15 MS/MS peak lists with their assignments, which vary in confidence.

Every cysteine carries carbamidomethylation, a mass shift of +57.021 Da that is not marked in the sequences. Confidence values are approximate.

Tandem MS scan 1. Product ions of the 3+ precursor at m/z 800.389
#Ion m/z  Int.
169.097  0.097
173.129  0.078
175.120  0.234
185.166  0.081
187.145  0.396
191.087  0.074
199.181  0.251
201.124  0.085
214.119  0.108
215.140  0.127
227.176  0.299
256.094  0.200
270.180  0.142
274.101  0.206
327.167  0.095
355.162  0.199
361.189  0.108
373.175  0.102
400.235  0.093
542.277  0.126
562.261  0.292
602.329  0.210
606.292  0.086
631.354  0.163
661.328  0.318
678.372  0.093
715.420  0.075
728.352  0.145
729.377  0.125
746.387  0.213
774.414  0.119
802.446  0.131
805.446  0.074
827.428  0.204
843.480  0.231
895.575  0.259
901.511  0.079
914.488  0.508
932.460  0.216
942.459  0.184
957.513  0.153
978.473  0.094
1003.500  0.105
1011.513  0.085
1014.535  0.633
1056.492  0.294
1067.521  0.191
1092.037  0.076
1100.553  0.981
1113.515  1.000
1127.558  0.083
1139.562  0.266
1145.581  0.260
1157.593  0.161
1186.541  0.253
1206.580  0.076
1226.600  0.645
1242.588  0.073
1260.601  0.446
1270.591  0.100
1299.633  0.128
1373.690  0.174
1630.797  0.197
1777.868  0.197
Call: YHVDTVQVDEIPAWDALSQGR
Confidence in the match: probable, 90%
Close rivals: none in contention
Modifications: none
Intensity explained: 17%
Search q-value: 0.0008
Taxon: Streptomyces rimosus
Fragment matches:
175.120,y1
631.354,y6
746.387,y7
932.460,y8
1003.500,y9
1100.553,y10
1186.541,b10
1299.633,b11

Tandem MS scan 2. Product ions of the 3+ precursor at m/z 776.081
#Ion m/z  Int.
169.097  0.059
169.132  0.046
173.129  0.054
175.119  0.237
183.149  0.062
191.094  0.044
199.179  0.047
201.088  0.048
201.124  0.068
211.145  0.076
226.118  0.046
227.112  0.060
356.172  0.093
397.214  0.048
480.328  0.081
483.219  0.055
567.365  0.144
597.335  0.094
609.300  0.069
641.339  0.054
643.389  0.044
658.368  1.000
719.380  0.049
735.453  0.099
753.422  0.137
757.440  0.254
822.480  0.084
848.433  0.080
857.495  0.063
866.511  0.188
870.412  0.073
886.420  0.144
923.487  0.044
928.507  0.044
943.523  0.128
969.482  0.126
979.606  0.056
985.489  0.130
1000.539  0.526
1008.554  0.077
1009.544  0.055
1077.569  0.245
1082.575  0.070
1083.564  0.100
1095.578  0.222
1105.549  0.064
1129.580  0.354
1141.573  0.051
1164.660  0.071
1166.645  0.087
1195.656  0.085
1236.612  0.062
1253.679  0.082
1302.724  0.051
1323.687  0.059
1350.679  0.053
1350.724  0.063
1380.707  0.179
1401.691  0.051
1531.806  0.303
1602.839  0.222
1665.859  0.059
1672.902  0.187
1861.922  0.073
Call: VTGDLPAPPAGPPDLADVNAALVR
Confidence in the match: probable, 90%
Close rivals: none in contention
Modifications: none
Intensity explained: 14%
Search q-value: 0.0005
Taxon: Streptomyces rimosus
Fragment matches:
175.119,y1
643.389,y6
857.495,y8
928.507,y9
1253.679,y12
1350.724,y13
1672.902,y17
201.124,b2
1380.707,b15-H2O
1665.859,b18-H2O
173.129,a2

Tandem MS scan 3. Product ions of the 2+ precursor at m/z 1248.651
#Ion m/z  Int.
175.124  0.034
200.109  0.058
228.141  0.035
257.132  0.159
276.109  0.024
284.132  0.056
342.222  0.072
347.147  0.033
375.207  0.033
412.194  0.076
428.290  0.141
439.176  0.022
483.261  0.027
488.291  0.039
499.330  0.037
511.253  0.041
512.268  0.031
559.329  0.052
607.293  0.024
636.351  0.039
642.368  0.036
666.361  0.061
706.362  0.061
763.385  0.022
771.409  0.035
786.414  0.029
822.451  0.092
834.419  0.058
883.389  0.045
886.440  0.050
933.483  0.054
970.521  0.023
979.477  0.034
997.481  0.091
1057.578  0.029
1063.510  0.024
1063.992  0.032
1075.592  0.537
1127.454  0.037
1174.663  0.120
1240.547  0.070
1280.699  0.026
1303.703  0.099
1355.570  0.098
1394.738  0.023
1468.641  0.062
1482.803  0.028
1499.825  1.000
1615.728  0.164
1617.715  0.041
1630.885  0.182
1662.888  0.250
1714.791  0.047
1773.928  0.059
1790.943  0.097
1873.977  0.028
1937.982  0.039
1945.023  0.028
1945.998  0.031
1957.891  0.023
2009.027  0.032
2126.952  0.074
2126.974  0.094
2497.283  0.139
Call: AGVFLAM[Oxidation]QYPVEVPGVSVSNFLR
Confidence in the match: secure, 99%
Close rivals: none in contention
Modifications: oxidation on M7
Intensity explained: 55%
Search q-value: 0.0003
Taxon: Streptomyces rimosus
Fragment matches:
636.351,y5
822.451,y7
1075.592,y10
1174.663,y11
1303.703,y12
1499.825,y14
1662.888,y15
1790.943,y16
1937.982,y17
2009.027,y18
375.207,b4
488.291,b5
559.329,b6
706.362,b7
834.419,b8
997.481,b9
1057.578,y10-H2O
1482.803,y14-NH3
1773.928,y16-NH3
1873.977,y17-CH4SO
1945.023,y18-CH4SO
933.483,b9-CH4SO
979.477,b9-H2O

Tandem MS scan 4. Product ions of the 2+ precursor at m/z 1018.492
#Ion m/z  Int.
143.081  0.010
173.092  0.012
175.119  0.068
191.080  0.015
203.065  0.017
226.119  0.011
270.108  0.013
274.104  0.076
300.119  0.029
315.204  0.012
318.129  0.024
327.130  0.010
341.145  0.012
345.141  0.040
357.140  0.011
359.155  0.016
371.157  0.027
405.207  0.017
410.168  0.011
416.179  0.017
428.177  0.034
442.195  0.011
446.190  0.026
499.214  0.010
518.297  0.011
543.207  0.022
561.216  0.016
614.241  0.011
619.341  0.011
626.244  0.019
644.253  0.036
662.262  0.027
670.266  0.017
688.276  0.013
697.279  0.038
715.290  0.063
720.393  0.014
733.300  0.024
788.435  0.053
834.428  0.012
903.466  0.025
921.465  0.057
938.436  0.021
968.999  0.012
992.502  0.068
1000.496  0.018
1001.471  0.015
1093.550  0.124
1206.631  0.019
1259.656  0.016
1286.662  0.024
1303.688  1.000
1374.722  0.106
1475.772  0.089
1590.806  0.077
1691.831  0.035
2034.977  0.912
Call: SDAATDTAPITASNTTLTER
Confidence in the match: secure, 99%
Close rivals: none in contention
Modifications: none
Intensity explained: 62%
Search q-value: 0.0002
Taxon: Streptomyces rimosus
Fragment matches:
175.119,y1
405.207,y3
518.297,y4
619.341,y5
720.393,y6
834.428,y7
921.465,y8
992.502,y9
1093.550,y10
1206.631,y11
1303.688,y12
1374.722,y13
1475.772,y14
1590.806,y15
203.065,b2
274.104,b3
345.141,b4
446.190,b5
561.216,b6
662.262,b7
733.300,b8
1286.662,y12-NH3
327.130,b4-H2O
428.177,b5-H2O
543.207,b6-H2O
644.253,b7-H2O
715.290,b8-H2O
143.081,int. AA
173.092,int. AT
300.119,int. TDT-H2O
318.129,int. TDT
359.155,int. DAAT

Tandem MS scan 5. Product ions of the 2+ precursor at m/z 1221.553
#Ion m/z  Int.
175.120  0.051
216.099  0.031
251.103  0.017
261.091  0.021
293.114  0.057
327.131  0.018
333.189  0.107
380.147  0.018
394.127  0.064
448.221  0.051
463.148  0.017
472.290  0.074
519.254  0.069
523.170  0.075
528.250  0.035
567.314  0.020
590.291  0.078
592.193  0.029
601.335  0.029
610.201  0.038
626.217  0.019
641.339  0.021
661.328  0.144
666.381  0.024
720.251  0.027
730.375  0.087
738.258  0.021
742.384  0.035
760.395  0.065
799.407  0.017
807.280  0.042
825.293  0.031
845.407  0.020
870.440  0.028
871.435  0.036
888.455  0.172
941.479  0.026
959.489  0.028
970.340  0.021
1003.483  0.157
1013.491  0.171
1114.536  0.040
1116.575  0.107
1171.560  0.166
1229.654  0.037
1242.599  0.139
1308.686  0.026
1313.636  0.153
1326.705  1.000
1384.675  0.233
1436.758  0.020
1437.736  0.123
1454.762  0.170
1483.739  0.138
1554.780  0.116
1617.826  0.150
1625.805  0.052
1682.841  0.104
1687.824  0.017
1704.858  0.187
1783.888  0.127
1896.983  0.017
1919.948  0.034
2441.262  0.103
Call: DDYESQSYQPLLDQVAAADSAR
Confidence in the match: secure, 99%
Close rivals: none in contention
Modifications: none
Intensity explained: 63%
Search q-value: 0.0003
Taxon: Streptomyces rimosus
Fragment matches:
175.120,y1
333.189,y3
448.221,y4
519.254,y5
590.291,y6
661.328,y7
760.395,y8
888.455,y9
1003.483,y10
1116.575,y11
1229.654,y12
1326.705,y13
1454.762,y14
1617.826,y15
1704.858,y16
1919.948,y18
394.127,b3
523.170,b4
610.201,b5
738.258,b6
825.293,b7
742.384,y8-H2O
870.440,y9-H2O
871.435,y9-NH3
1308.686,y13-H2O
1436.758,y14-H2O
1437.736,y14-NH3
1687.824,y16-NH3
592.193,b5-H2O
720.251,b6-H2O
807.280,b7-H2O
970.340,b8-H2O
216.099,int. SQ
251.103,int. SY
293.114,int. YE
380.147,int. YES
567.314,int. PLLDQ
666.381,int. PLLDQV

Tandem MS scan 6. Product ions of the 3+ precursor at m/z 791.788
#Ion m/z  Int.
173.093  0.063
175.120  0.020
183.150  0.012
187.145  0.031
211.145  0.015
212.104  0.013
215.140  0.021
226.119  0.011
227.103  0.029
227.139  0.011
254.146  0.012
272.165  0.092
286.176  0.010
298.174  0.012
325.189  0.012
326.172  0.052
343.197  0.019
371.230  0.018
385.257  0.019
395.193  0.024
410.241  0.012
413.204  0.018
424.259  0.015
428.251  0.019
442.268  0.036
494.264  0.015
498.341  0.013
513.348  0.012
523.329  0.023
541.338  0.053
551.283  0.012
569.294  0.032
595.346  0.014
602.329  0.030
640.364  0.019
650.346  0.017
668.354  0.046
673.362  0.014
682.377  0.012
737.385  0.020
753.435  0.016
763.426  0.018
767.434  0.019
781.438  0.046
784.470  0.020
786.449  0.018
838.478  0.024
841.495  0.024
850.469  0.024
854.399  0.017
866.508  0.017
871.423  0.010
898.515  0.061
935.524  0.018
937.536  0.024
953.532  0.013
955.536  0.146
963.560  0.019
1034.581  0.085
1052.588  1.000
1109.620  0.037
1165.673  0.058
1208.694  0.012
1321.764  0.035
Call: TAVVGLPEVSVGVIPGGGGTQLLPR
Confidence in the match: secure, 99%
Close rivals: none in contention
Modifications: none
Intensity explained: 40%
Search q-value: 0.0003
Taxon: Streptomyces rimosus
Fragment matches:
175.120,y1
385.257,y3
498.341,y4
784.470,y7
841.495,y8
898.515,y9
955.536,y10
1165.673,y12
173.093,b2
272.165,b3
371.230,b4
428.251,b5
541.338,b6
767.434,b8
866.508,b9
953.532,b10
1109.620,b12
1208.694,b13
1321.764,b14
410.241,b5-H2O
523.329,b6-H2O
935.524,b10-H2O
1034.581,b11-H2O
183.150,int. LP-CO
211.145,int. LP
212.104,int. PGG
227.103,int. PE
286.176,int. VSV
325.189,int. IPGG
326.172,int. PEV
343.197,int. TQL
413.204,int. PEVS
569.294,int. PEVSVG

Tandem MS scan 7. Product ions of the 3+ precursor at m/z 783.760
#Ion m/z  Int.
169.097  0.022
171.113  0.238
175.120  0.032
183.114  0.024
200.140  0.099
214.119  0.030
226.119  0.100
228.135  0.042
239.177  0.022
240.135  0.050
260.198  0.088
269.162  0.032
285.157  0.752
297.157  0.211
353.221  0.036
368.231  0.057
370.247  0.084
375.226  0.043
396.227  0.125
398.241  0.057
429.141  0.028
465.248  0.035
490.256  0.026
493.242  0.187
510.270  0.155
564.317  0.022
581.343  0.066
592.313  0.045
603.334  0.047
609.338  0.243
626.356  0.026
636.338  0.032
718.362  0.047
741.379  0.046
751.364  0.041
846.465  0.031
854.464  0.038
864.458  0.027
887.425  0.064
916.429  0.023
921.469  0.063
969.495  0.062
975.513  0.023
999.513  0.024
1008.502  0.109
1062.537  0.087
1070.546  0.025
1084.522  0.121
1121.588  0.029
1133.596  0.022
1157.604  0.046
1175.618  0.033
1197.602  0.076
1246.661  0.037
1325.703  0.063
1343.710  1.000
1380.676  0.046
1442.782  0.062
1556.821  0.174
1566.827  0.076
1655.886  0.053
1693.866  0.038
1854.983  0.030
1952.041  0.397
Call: GINLPGAAVNVPALSEKDIDDLK
Confidence in the match: secure, 99%
Close rivals: none in contention
Modifications: none
Intensity explained: 70%
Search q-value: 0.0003
Taxon: Streptomyces rimosus
Fragment matches:
260.198,y2
375.226,y3
490.256,y4
603.334,y5
718.362,y6
846.465,y7
975.513,y8
1062.537,y9
1175.618,y10
1246.661,y11
1343.710,y12
1442.782,y13
1556.821,y14
1655.886,y15
1854.983,y18
1952.041,y19
171.113,b2
285.157,b3
398.241,b4
1157.604,y10-H2O
1325.703,y12-H2O
370.247,a4
169.097,int. PA
200.140,int. IN-CO
214.119,int. VN
226.119,int. PGA
228.135,int. IN
297.157,int. PGAA
396.227,int. PGAAV
510.270,int. PGAAVN
626.356,int. PALSEK

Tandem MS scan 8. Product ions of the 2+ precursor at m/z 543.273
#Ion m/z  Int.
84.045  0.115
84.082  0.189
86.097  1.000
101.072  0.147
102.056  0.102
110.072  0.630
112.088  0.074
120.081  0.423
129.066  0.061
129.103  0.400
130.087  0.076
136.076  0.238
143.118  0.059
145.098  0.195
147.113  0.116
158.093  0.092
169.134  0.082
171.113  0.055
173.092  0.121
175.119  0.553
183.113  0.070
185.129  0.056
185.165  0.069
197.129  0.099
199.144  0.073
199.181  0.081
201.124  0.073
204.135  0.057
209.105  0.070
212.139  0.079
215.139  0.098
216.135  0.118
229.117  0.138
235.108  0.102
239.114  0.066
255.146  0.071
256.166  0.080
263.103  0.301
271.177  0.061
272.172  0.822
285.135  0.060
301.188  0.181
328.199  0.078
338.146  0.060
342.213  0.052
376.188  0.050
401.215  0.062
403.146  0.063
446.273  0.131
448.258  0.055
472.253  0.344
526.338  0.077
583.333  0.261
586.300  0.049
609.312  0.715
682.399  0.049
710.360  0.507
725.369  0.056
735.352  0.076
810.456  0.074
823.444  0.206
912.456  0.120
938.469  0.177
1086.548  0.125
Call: FDLTHAEPR
Confidence in the match: secure, 99%
Close rivals: none in contention
Modifications: none
Intensity explained: 64%
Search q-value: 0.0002
Taxon: Streptomyces rimosus
Fragment matches:
175.119,y1
272.172,y2
401.215,y3
472.253,y4
609.312,y5
710.360,y6
823.444,y7
938.469,y8
263.103,b2
376.188,b3
158.093,y1-NH3
255.146,y2-NH3
235.108,a2
197.129,int. LT-H2O
201.124,int. DL-CO
209.105,int. HA
215.139,int. LT
229.117,int. DL
239.114,int. TH
338.146,int. HAE
84.045,immonium E-H2O
86.097,immonium L/I
102.056,immonium E
110.072,immonium H
112.088,immonium R-NH3
120.081,immonium F

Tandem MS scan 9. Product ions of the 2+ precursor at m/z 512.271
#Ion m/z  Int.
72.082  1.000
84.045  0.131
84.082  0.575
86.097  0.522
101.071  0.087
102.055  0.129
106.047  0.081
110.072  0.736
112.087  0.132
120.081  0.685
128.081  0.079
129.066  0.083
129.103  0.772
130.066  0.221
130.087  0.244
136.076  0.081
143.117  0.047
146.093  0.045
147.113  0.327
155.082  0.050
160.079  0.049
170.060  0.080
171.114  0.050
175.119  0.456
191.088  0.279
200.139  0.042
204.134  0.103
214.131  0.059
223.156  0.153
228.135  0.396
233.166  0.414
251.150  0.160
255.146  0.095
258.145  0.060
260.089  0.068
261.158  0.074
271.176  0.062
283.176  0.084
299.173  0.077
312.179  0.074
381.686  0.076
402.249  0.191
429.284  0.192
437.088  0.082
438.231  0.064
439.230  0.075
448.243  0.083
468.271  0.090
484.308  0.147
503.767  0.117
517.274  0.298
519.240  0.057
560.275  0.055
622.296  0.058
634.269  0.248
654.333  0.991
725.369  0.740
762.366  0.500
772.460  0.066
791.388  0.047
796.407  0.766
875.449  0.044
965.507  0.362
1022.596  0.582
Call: AGVAAHDINR
Confidence in the match: secure, 99%
Close rivals: none in contention
Modifications: none
Intensity explained: 46%
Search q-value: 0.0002
Taxon: Streptomyces rimosus
Fragment matches:
175.119,y1
402.249,y3
517.274,y4
654.333,y5
725.369,y6
796.407,y7
448.243,y8^2
129.066,b2
228.135,b3
299.173,b4
622.296,b7
101.071,a2
200.139,a3
271.176,a4
143.117,int. VA-CO
171.114,int. VA
72.082,immonium V
86.097,immonium L/I
110.072,immonium H
112.087,immonium R-NH3

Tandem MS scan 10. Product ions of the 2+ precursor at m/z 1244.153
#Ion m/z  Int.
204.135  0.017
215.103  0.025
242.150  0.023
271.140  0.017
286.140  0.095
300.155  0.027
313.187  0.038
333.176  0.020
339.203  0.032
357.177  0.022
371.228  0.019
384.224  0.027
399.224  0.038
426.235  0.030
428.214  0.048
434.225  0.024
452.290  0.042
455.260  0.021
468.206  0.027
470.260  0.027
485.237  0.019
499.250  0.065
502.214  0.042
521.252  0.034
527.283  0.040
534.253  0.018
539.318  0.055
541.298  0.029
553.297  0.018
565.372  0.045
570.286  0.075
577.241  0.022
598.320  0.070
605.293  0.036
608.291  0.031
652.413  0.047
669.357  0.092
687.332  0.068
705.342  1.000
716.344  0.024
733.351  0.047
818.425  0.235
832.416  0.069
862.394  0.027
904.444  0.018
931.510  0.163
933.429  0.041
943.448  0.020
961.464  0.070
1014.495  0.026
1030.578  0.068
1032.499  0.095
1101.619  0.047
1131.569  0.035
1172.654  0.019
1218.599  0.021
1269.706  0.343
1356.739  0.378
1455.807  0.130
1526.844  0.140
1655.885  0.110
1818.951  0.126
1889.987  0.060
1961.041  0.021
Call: VDALQAAYEAVSPAAVLLPSSTEGK
Confidence in the match: secure, 99%
Close rivals: none in contention
Modifications: none
Intensity explained: 86%
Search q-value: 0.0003
Taxon: Streptomyces rimosus
Fragment matches:
204.135,y2
333.176,y3
434.225,y4
521.252,y5
608.291,y6
705.342,y7
818.425,y8
931.510,y9
1030.578,y10
1101.619,y11
1172.654,y12
1269.706,y13
1356.739,y14
1455.807,y15
1526.844,y16
1655.885,y17
1818.951,y18
1889.987,y19
1961.041,y20
215.103,b2
286.140,b3
399.224,b4
527.283,b5
598.320,b6
669.357,b7
832.416,b8
961.464,b9
1032.499,b10
1131.569,b11
1218.599,b12
687.332,y7-H2O
943.448,b9-H2O
1014.495,b10-H2O
371.228,a4
242.150,int. LQ
271.140,int. QAA
300.155,int. DAL
313.187,int. ALQ
339.203,int. PAAV
384.224,int. ALQA
428.214,int. DALQ
452.290,int. PAAVL
502.214,int. PSSTE
565.372,int. PAAVLL

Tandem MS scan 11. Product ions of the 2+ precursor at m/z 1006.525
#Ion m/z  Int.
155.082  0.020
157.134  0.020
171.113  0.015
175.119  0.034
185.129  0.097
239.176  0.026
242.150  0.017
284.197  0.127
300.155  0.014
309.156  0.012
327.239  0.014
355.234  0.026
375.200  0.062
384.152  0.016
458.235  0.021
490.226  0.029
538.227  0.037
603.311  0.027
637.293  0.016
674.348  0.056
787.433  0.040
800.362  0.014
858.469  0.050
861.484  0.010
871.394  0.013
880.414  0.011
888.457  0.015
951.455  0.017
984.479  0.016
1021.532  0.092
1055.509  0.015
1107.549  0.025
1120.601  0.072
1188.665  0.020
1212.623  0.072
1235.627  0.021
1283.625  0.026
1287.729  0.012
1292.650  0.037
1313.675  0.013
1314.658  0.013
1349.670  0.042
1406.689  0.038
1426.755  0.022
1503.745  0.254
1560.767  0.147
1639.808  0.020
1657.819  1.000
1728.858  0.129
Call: IAVAPGPGGGDVYALAIDAER
Confidence in the match: secure, 99%
Close rivals: none in contention
Modifications: none
Intensity explained: 86%
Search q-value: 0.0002
Taxon: Streptomyces rimosus
Fragment matches:
175.119,y1
375.200,y3
490.226,y4
603.311,y5
674.348,y6
787.433,y7
858.469,y8
1021.532,y9
1120.601,y10
1235.627,y11
1292.650,y12
1349.670,y13
1406.689,y14
1503.745,y15
1560.767,y16
1657.819,y17
1728.858,y18
185.129,b2
284.197,b3
355.234,b4
1639.808,y17-H2O
157.134,a2
327.239,a4
155.082,int. PG
171.113,int. AV
242.150,int. AVA
300.155,int. AID
309.156,int. PGPG
384.152,int. PGGGD

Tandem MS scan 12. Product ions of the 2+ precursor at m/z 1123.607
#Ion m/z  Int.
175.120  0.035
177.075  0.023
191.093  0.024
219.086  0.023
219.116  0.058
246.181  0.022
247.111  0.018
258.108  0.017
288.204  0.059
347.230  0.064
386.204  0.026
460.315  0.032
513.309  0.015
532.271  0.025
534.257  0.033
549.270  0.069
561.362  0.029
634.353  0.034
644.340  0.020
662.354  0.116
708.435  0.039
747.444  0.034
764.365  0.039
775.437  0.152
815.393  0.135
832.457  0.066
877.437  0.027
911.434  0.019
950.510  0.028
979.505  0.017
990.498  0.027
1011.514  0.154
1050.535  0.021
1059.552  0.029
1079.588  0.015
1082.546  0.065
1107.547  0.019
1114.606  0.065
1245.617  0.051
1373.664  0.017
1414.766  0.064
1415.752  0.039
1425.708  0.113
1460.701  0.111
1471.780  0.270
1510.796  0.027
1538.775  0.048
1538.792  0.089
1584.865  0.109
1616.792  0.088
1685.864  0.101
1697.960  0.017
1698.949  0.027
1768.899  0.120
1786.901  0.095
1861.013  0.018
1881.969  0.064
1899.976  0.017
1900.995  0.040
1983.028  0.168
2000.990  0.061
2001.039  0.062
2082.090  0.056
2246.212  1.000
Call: KGAEYLLGPTHEEIFTLTVK
Confidence in the match: secure, 99%
Close rivals: none in contention
Modifications: none
Intensity explained: 72%
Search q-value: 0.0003
Taxon: Streptomyces rimosus
Fragment matches:
246.181,y2
347.230,y3
460.315,y4
561.362,y5
708.435,y6
1079.588,y9
1414.766,y12
1471.780,y13
1584.865,y14
1697.960,y15
1861.013,y16
1059.552,y19^2
386.204,b4
549.270,b5
662.354,b6
775.437,b7
832.457,b8
1425.708,b13
1538.792,b14
1685.864,b15
1786.901,b16
1899.976,b17
950.510,b17^2
2001.039,b18
644.340,b6-H2O
1768.899,b16-H2O
1881.969,b17-H2O
1983.028,b18-H2O
2082.090,b19-H2O
634.353,a6
747.444,a7
1510.796,a14
1114.606,precursor-H2O^2
2246.212,precursor
258.108,int. GAE
1698.949,y15 13C

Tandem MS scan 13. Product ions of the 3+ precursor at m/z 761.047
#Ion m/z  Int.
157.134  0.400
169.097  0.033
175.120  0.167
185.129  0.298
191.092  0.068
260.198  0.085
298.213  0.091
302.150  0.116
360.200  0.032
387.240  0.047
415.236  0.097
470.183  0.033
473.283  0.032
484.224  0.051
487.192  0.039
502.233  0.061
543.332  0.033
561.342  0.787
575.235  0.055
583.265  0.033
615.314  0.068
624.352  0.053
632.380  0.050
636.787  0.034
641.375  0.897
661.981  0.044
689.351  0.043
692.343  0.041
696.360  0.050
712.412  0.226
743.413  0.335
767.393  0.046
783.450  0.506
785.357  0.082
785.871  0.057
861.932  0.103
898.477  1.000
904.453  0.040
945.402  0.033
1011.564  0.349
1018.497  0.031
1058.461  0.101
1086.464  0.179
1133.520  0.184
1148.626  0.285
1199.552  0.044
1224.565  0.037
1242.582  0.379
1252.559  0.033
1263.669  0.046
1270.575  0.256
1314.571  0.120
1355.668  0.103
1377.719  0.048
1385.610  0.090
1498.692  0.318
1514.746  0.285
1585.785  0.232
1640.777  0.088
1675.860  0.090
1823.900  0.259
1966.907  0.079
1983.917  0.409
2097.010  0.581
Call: AIICTHAHNDHIDAAPALANR
Confidence in the match: secure, 99%
Close rivals: none in contention
Modifications: only the fixed ones
Intensity explained: 74%
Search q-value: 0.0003
Taxon: Streptomyces rimosus
Fragment matches:
175.120,y1
360.200,y3
473.283,y4
641.375,y6
712.412,y7
783.450,y8
898.477,y9
1011.564,y10
1148.626,y11
1263.669,y12
689.351,y13^2
1514.746,y14
1585.785,y15
861.932,y16^2
1823.900,y17
1983.917,y18
661.981,y18^3
2097.010,y19
185.129,b2
298.213,b3
696.360,b6
767.393,b7
904.453,b8
1018.497,b9
1133.520,b10
1270.575,b11
692.343,b12^2
1498.692,b13
785.357,b14^2
1640.777,b15
624.352,y6-NH3
1966.907,y18-NH3
1252.559,b11-H2O
157.134,a2
1242.582,a11
169.097,int. AP
470.183,int. CTHA

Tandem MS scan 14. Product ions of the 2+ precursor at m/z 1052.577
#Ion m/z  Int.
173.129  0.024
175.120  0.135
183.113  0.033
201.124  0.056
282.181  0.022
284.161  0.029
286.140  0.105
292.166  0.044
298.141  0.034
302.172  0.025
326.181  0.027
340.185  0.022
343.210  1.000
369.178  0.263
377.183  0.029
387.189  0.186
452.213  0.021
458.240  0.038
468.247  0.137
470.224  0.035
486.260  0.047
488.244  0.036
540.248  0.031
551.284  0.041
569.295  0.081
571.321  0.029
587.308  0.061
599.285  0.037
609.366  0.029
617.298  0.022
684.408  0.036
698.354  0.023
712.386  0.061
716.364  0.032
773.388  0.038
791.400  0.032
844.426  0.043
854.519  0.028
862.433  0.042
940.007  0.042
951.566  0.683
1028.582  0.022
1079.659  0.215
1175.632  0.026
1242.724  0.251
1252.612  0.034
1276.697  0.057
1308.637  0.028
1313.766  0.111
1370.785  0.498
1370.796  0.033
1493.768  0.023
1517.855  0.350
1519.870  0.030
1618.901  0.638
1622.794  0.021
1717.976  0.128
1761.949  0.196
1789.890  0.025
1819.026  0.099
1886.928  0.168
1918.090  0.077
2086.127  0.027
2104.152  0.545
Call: ADVTVTFGAYKPGLLIDPAR
Confidence in the match: secure, 99%
Close rivals: none in contention
Modifications: none
Intensity explained: 87%
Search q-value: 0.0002
Taxon: Streptomyces rimosus
Fragment matches:
175.120,y1
343.210,y3
458.240,y4
571.321,y5
684.408,y6
854.519,y8
951.566,y9
1079.659,y10
1242.724,y11
1313.766,y12
1370.785,y13
1517.855,y14
1618.901,y15
1717.976,y16
1819.026,y17
1918.090,y18
286.140,b3
387.189,b4
486.260,b5
587.308,b6
791.400,b8
862.433,b9
1761.949,b17
326.181,y3-NH3
369.178,b4-H2O
468.247,b5-H2O
569.295,b6-H2O
716.364,b7-H2O
773.388,b8-H2O
844.426,b9-H2O
2104.152,precursor
173.129,int. VT-CO
183.113,int. VT-H2O
201.124,int. VT
284.161,int. TVT-H2O
292.166,int. YK
302.172,int. TVT
377.183,int. TFGA
609.366,int. PGLLID

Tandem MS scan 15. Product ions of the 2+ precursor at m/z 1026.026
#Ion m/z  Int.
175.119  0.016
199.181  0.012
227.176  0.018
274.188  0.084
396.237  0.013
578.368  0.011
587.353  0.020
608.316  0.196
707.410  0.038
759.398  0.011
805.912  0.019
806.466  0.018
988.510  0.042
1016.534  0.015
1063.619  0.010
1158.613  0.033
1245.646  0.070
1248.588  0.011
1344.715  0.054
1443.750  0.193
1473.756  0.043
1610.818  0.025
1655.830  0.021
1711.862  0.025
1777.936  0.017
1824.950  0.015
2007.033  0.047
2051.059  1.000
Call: AAPRPDPEEVGEIAFVTPR
Confidence in the match: uncertain, 60%
Close rivals: none in contention
Fragment matches:
175.119,y1
1443.750,y13
1655.830,y15
396.237,b4
608.316,b6
1248.588,b12
2051.059,precursor

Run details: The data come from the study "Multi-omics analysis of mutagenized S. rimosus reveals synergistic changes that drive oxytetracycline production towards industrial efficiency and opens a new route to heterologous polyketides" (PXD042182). Sample organism: Streptomyces rimosus subsp. rimosus. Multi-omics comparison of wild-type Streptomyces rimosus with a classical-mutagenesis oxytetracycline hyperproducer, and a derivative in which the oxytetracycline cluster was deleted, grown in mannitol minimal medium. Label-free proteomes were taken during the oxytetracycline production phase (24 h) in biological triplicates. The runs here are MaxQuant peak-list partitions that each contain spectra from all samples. Digestion: trypsin. Instrument for these spectra: Q Exactive HF. Multiply charged fragments may be listed at their singly charged m/z, since the data were charge-deconvoluted.